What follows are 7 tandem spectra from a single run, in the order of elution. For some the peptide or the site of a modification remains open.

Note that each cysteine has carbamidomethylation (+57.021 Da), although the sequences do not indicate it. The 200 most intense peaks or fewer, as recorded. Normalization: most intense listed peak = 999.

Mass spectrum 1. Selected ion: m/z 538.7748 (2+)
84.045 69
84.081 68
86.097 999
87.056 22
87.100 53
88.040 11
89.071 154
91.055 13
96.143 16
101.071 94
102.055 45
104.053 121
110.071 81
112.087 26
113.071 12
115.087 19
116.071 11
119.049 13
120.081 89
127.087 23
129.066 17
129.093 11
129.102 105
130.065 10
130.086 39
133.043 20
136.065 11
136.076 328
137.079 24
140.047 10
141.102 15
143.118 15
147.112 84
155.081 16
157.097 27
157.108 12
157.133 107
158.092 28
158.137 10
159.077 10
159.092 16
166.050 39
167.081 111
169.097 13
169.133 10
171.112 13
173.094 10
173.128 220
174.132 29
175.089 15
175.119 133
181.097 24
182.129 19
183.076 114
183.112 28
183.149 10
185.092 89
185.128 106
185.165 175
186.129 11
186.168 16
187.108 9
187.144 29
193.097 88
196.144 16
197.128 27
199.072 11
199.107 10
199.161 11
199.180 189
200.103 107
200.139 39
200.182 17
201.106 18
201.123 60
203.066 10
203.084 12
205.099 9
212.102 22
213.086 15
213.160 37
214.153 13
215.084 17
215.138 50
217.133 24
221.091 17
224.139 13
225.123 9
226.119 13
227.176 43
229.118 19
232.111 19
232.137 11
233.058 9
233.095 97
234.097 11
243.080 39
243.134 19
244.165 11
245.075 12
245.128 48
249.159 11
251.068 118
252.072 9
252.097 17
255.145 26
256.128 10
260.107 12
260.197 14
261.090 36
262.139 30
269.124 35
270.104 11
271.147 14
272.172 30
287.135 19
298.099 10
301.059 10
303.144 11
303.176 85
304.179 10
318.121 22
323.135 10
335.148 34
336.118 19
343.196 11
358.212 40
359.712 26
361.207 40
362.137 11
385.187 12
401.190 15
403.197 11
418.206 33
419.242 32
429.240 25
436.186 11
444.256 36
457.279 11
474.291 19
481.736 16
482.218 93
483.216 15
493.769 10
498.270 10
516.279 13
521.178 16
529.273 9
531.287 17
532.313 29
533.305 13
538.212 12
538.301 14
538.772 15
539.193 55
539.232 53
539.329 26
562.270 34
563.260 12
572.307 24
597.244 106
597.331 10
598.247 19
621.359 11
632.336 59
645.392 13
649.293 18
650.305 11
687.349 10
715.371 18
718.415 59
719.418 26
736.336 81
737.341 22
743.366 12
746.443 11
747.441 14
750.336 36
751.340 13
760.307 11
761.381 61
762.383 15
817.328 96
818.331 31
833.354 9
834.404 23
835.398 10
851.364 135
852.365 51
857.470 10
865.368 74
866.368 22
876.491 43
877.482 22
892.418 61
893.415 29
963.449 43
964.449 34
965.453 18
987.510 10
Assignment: IAMETLDAGR
Probability: 98%
Molecular formula: C44H77N13O16S | Calculated mass: 1075.5332 Da | Matched intensity: 28% | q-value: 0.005
Matched peaks:
  84.045 Imm-E-H2O
  86.097 Imm-L/I
  87.100 Imm-L/I+i
  88.040 Imm-D
  102.055 Imm-E
  104.053 Imm-M
  112.087 Imm-R-NH3
  157.108 y1-H2O
  157.133 a2
  158.092 y1-NH3
  158.137 a2+i
  175.119 y1
  185.128 b2
  186.129 b2+i
  232.137 y2
  303.176 y3
  304.179 y3+i
  362.137 int(MET)
  418.206 y4
  531.287 y5
  538.772 prec²⁺
  632.336 y6
  743.366 y7-H2O
  761.381 y7
  762.383 y7+i
  892.418 y8
  893.415 y8+i
  963.449 y9
  964.449 y9+i
  965.453 y9+2i

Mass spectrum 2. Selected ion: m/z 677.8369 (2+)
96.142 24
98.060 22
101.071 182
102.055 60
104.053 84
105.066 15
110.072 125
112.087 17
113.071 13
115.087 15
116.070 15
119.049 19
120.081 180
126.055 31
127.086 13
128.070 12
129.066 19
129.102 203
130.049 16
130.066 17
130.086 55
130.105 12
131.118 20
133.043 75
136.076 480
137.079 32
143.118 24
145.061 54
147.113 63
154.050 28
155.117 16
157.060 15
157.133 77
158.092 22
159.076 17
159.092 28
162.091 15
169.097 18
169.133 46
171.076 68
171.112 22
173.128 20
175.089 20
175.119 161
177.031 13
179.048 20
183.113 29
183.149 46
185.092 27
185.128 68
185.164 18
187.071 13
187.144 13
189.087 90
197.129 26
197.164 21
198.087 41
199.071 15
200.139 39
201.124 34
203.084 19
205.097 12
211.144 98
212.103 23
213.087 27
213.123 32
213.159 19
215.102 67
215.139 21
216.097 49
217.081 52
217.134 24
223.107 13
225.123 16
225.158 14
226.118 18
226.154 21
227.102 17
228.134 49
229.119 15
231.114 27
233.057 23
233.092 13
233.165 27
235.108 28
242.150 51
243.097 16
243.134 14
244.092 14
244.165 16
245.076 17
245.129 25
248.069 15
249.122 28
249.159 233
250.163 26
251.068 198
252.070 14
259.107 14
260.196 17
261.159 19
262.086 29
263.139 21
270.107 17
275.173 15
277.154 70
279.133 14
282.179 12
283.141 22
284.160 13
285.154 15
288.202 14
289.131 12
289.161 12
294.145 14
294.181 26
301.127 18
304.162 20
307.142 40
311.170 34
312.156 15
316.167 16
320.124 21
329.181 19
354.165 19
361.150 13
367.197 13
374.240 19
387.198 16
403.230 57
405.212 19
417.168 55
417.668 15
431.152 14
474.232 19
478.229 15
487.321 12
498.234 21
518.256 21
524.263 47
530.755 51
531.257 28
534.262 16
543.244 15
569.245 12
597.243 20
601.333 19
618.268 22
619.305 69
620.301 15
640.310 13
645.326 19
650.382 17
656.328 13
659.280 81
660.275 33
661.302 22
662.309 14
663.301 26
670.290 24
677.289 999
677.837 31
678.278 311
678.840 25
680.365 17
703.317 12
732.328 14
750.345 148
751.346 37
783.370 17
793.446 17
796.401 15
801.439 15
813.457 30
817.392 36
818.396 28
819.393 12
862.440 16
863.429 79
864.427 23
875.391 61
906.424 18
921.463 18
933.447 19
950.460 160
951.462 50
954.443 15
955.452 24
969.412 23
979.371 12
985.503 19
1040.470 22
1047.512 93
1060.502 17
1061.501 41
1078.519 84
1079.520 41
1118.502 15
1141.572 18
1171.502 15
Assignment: YLQSIMTDVER
Probability: 99%
Molecular formula: C58H95N15O20S | Calculated mass: 1353.6599 Da | Matched intensity: 29% | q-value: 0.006
Matched peaks:
  101.071 Imm-Q
  102.055 Imm-E
  104.053 Imm-M
  112.087 Imm-R-NH3
  136.076 Imm-Y
  137.079 Imm-Y+i
  158.092 y1-NH3
  175.119 y1
  249.159 a2
  250.163 a2+i
  277.154 b2
  304.162 y2
  311.170 int(LQS-H2O)
  329.181 int(LQS)
  387.198 b3-H2O
  403.230 y3
  405.212 b3
  474.232 b4-H2O
  518.256 y4
  530.755 y9-H2O²⁺
  531.257 y9-H2O²⁺+i
  619.305 y5
  677.837 prec²⁺
  732.328 y6-H2O
  750.345 y6
  751.346 y6+i
  863.429 y7
  864.427 y7+i
  950.460 y8
  951.462 y8+i
  1060.502 y9-H2O
  1061.501 y9-NH3
  1078.519 y9
  1079.520 y9+i

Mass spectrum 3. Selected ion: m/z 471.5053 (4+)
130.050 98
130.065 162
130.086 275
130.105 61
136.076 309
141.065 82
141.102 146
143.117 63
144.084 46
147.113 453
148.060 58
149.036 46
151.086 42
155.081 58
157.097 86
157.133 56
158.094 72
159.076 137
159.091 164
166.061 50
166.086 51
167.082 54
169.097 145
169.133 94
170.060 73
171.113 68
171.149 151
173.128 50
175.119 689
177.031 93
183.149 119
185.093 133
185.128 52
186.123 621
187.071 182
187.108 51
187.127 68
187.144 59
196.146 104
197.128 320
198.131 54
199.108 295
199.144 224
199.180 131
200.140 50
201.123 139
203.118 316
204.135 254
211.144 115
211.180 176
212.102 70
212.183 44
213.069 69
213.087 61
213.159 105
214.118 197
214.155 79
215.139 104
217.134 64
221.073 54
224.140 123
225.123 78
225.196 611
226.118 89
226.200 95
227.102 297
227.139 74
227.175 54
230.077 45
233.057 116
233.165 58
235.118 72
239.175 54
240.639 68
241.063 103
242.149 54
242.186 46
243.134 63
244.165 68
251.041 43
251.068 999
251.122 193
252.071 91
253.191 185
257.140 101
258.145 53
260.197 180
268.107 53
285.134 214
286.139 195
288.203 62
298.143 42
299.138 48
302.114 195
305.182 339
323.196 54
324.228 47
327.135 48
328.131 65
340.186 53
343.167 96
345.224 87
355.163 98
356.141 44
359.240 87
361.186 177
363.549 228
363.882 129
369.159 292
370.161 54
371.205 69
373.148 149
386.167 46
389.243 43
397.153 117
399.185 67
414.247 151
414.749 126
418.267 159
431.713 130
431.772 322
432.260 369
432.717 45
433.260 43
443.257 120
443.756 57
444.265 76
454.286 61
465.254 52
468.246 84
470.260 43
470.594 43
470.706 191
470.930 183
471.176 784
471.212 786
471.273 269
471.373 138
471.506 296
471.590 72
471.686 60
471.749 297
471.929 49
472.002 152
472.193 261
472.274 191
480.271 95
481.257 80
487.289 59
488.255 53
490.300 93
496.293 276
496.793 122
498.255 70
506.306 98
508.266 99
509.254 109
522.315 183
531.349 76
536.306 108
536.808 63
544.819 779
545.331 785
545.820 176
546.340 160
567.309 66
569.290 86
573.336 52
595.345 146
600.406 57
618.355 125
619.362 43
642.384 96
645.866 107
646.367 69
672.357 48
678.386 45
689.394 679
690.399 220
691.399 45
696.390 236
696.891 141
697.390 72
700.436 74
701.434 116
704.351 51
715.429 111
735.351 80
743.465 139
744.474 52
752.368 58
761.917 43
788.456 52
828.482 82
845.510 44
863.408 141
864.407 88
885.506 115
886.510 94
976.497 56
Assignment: NVFMTTTPEALRPHLR
Probability: 99%
Molecular formula: C83H135N25O23S | Calculated mass: 1881.9883 Da | Matched intensity: 19% | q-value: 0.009
Matched peaks:
  158.094 y1-NH3
  175.119 y1
  186.123 a2
  187.127 a2+i
  214.118 b2
  288.203 y2
  361.186 b3
  363.549 y9³⁺
  363.882 y9³⁺+i
  399.185 int(TPEA)
  431.772 y7²⁺
  471.506 prec⁴⁺
  487.289 y8-H2O²⁺
  496.293 y8²⁺
  496.793 y8²⁺+i
  522.315 y4
  536.306 y9-NH3²⁺
  536.808 y9-NH3²⁺+i
  544.819 y9²⁺
  595.345 y10²⁺
  645.866 y11²⁺
  646.367 y11²⁺+i
  696.390 y12²⁺
  696.891 y12²⁺+i
  697.390 y12²⁺+2i
  761.917 y13²⁺
  845.510 y7-NH3

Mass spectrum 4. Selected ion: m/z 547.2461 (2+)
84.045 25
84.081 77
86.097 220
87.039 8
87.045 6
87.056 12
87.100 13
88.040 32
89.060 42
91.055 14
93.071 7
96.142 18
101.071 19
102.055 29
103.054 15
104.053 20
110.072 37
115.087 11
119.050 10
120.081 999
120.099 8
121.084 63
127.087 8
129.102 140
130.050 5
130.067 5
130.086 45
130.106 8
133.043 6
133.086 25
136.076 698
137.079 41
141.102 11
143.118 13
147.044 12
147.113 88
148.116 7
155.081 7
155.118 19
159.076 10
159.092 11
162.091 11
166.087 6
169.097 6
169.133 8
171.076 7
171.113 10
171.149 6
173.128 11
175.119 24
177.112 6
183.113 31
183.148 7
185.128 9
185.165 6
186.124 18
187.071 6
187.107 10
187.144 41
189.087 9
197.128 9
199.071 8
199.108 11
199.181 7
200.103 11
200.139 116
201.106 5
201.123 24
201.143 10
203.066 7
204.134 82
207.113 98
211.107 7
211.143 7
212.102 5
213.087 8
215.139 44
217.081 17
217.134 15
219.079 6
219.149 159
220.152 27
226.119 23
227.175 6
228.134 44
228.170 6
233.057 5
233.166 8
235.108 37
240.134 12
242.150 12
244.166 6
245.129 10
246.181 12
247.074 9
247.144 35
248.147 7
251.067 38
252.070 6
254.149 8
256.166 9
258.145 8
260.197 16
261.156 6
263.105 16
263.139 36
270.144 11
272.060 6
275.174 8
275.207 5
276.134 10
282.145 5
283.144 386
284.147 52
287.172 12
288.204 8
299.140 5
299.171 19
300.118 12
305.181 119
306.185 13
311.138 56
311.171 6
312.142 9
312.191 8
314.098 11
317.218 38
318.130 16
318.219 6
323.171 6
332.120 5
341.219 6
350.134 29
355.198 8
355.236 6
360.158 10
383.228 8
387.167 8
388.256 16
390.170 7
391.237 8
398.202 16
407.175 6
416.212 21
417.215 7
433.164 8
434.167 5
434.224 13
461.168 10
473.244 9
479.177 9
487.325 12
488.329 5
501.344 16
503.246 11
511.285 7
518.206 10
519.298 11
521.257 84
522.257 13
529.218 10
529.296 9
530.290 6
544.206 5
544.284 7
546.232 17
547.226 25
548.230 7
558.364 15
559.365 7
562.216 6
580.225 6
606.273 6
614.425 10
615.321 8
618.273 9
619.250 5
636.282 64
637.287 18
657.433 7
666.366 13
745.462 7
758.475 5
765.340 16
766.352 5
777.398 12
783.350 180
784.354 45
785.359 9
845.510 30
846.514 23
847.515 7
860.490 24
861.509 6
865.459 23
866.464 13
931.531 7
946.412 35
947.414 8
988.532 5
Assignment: FYFDSETGK
Probability: 99%
Molecular formula: C51H68N10O17 | Calculated mass: 1092.4764 Da | Matched intensity: 60% | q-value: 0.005
Matched peaks:
  84.045 Imm-E-H2O
  84.081 Imm-K-NH3
  88.040 Imm-D
  102.055 Imm-E
  120.081 Imm-F
  121.084 Imm-F+i
  129.102 y1-H2O
  130.086 y1-NH3
  136.076 Imm-Y
  137.079 Imm-Y+i
  147.113 y1
  148.116 y1+i
  159.076 int(TG)
  186.124 y2-H2O
  187.107 y2-NH3
  189.087 int(SE-CO)
  199.071 int(SE-H2O)
  203.066 int(DS)
  204.134 y2
  217.081 int(SE)
  283.144 a2
  284.147 a2+i
  287.172 y3-H2O
  300.118 int(SET-H2O)
  305.181 y3
  306.185 y3+i
  311.138 b2
  312.142 b2+i
  318.130 int(SET)
  350.134 int(FDS)
  416.212 y4-H2O
  417.215 y4-H2O+i
  434.224 y4
  479.177 int(FDSE)
  503.246 y5-H2O
  521.257 y5
  522.257 y5+i
  618.273 y6-H2O
  619.250 y6-NH3
  636.282 y6
  637.287 y6+i
  765.340 y7-H2O
  783.350 y7
  784.354 y7+i
  785.359 y7+2i
  946.412 y8
  947.414 y8+i

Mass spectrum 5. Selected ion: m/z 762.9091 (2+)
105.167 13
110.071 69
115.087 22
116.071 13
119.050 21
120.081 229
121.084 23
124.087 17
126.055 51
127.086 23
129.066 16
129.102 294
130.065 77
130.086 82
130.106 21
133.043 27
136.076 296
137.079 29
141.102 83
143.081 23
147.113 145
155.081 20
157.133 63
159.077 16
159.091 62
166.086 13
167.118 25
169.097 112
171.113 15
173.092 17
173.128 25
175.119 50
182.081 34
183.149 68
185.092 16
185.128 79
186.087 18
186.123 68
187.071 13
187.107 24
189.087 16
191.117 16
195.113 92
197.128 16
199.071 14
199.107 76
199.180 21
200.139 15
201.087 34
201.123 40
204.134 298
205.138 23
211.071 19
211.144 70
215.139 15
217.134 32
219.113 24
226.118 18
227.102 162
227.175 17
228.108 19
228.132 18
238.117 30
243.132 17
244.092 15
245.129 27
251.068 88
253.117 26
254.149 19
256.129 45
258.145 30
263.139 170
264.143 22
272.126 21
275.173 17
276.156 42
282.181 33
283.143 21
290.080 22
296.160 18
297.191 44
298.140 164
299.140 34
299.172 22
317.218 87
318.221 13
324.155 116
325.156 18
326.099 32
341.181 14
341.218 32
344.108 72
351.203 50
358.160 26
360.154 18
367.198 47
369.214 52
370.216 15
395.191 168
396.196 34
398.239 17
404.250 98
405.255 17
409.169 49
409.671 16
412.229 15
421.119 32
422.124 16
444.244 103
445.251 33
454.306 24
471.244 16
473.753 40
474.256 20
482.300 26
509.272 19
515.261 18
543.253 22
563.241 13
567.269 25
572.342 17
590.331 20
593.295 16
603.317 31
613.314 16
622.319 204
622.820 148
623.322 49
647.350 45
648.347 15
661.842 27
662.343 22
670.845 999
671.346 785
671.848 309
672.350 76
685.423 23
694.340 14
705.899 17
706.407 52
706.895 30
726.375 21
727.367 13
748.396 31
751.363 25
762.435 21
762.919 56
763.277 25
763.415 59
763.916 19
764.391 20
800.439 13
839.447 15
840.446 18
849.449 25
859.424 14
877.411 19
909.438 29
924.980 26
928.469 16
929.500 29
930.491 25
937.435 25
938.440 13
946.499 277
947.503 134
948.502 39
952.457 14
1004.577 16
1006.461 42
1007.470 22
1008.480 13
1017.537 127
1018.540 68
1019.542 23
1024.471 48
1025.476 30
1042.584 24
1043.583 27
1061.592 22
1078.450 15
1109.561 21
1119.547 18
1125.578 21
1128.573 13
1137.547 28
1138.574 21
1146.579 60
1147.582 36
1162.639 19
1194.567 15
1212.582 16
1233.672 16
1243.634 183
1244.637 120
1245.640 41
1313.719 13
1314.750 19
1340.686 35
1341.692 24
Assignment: IAPPEAPTTGWSLGK
Probability: 99%
Molecular formula: C70H109N17O21 | Calculated mass: 1523.7984 Da | Matched intensity: 62% | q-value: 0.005
Matched peaks:
  129.102 y1-H2O
  130.086 y1-NH3
  130.106 y1-H2O+i
  141.102 int(AP-CO)
  147.113 y1
  157.133 a2
  159.077 int(TG)
  159.091 Imm-W
  167.118 b2-H2O
  169.097 int(AP)
  171.113 int(LG)
  173.092 int(EA-CO)
  173.128 int(SL-CO)
  185.128 b2
  186.123 y2-H2O
  187.107 y2-NH3
  195.113 int(PP)
  199.107 int(PT)
  201.087 int(EA)
  201.123 int(SL)
  204.134 y2
  205.138 y2+i
  227.102 int(PE)
  228.108 int(PE)+i
  258.145 int(SLG)
  282.181 b3
  298.140 int(PEA)
  299.140 int(PEA)+i
  317.218 y3
  318.221 y3+i
  324.155 int(PPE)
  325.156 int(PPE)+i
  395.191 int(APPE)
  396.196 int(APPE)+i
  404.250 y4
  405.255 y4+i
  473.753 y9²⁺
  474.256 y9²⁺+i
  509.272 y10²⁺
  543.253 int(PTTGW)
  590.331 y5
  593.295 int(PPEAPT)
  613.314 y12-H2O²⁺
  622.319 y12²⁺
  622.820 y12²⁺+i
  623.322 y12²⁺+2i
  647.350 y6
  648.347 y6+i
  661.842 y13-H2O²⁺
  662.343 y13-H2O²⁺+i
  670.845 y13²⁺
  671.346 y13²⁺+i
  671.848 y13²⁺+2i
  672.350 y13²⁺+3i
  748.396 y7
  849.449 y8
  946.499 y9
  947.503 y9+i
  948.502 y9+2i
  1017.537 y10
  1018.540 y10+i
  1019.542 y10+2i
  1128.573 y11-H2O
  1146.579 y11
  1147.582 y11+i
  1243.634 y12
  1244.637 y12+i
  1245.640 y12+2i
  1340.686 y13
  1341.692 y13+i

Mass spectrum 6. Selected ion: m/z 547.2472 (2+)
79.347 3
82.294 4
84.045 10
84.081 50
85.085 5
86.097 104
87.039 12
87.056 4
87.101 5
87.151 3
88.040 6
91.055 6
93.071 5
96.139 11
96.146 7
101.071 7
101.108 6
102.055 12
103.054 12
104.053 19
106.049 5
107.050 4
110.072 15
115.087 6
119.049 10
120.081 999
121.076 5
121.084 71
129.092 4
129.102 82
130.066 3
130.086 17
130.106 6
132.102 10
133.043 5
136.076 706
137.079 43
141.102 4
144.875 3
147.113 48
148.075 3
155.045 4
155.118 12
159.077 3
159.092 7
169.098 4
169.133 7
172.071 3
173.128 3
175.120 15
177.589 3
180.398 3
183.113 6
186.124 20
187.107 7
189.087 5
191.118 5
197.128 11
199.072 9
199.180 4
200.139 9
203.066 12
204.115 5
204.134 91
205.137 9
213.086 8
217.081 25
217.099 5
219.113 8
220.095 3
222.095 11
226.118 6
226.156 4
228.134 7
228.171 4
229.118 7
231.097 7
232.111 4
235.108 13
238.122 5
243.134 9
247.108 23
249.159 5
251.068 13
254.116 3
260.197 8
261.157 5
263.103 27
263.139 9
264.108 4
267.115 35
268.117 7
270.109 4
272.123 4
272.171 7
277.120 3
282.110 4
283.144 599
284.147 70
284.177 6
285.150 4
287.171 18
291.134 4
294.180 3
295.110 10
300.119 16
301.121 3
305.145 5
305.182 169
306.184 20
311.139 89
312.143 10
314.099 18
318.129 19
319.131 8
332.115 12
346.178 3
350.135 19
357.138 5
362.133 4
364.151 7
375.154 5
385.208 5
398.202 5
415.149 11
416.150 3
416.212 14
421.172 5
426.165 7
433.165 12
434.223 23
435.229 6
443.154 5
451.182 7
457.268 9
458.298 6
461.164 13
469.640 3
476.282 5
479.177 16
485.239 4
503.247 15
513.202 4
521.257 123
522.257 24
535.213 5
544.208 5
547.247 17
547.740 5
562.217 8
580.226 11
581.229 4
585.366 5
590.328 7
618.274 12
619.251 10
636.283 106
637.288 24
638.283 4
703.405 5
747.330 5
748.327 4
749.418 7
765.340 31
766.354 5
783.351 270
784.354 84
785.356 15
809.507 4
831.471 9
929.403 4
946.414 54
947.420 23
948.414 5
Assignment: FYFDSETGK
Probability: 99%
Molecular formula: C51H68N10O17 | Calculated mass: 1092.4764 Da | Matched intensity: 83% | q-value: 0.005
Matched peaks:
  84.045 Imm-E-H2O
  84.081 Imm-K-NH3
  85.085 Imm-K-NH3+i
  88.040 Imm-D
  101.108 Imm-K
  102.055 Imm-E
  120.081 Imm-F
  121.084 Imm-F+i
  129.102 y1-H2O
  130.086 y1-NH3
  130.106 y1-H2O+i
  136.076 Imm-Y
  137.079 Imm-Y+i
  147.113 y1
  159.077 int(TG)
  186.124 y2-H2O
  187.107 y2-NH3
  189.087 int(SE-CO)
  199.072 int(SE-H2O)
  203.066 int(DS)
  204.134 y2
  205.137 y2+i
  213.086 int(ET-H2O)
  217.081 int(SE)
  231.097 int(ET)
  235.108 int(FD-CO)
  263.103 int(FD)
  264.108 int(FD)+i
  283.144 a2
  284.147 a2+i
  285.150 a2+2i
  287.171 y3-H2O
  300.119 int(SET-H2O)
  301.121 int(SET-H2O)+i
  305.182 y3
  306.184 y3+i
  311.139 b2
  312.143 b2+i
  318.129 int(SET)
  319.131 int(SET)+i
  350.135 int(FDS)
  416.212 y4-H2O
  426.165 int(YFD)
  434.223 y4
  435.229 y4+i
  479.177 int(FDSE)
  503.247 y5-H2O
  521.257 y5
  522.257 y5+i
  547.247 prec²⁺
  618.274 y6-H2O
  619.251 y6-NH3
  636.283 y6
  637.288 y6+i
  765.340 y7-H2O
  783.351 y7
  784.354 y7+i
  785.356 y7+2i
  946.414 y8
  947.420 y8+i

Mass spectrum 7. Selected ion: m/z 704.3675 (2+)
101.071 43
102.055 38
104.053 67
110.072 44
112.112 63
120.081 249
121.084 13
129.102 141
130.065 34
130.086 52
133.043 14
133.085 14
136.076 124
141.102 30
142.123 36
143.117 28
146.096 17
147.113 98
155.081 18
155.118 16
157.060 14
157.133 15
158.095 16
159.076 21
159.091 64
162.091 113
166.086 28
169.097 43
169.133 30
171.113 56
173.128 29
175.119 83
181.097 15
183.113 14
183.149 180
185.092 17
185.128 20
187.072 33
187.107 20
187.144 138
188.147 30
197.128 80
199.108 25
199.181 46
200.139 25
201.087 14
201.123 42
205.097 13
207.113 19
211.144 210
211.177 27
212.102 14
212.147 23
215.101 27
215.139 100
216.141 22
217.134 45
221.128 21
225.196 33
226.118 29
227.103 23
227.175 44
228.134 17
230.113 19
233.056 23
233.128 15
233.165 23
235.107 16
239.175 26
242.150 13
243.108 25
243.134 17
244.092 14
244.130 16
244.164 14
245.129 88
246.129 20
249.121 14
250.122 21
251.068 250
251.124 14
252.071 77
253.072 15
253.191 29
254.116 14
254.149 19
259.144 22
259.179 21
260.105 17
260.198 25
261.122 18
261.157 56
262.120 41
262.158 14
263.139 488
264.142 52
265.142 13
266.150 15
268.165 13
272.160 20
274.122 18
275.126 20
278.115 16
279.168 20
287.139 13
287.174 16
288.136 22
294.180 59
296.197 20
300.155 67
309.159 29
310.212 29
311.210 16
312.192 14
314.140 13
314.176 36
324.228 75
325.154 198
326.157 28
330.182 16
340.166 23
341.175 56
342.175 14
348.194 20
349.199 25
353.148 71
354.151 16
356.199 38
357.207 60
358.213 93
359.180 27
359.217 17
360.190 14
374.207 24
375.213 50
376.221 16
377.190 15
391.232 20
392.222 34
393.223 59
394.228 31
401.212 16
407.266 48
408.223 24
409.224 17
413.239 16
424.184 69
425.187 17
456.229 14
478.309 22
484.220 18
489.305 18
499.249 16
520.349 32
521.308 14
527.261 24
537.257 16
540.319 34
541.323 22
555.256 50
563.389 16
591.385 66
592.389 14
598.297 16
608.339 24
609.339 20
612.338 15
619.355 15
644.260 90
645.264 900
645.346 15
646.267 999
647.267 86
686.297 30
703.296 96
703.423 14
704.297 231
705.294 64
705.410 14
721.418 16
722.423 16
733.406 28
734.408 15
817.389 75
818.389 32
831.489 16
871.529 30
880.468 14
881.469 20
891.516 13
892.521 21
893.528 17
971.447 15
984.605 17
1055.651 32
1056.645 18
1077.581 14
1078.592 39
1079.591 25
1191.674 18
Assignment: unknown

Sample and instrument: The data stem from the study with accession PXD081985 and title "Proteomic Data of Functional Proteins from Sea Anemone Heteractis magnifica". Proteins of the sea anemone Heteractis magnifica tentacle and column were profiled by integrating transcriptome and shotgun proteomics to catalogue venom and functional protein families. This deposit holds tissue proteome runs; the tissues were compared descriptively. Experimental condition: organism: Heteractis magnifica; material: tentacle tissue. For digestion, trypsin was used. Which instrument and fragmentation? Q Exactive and HCD.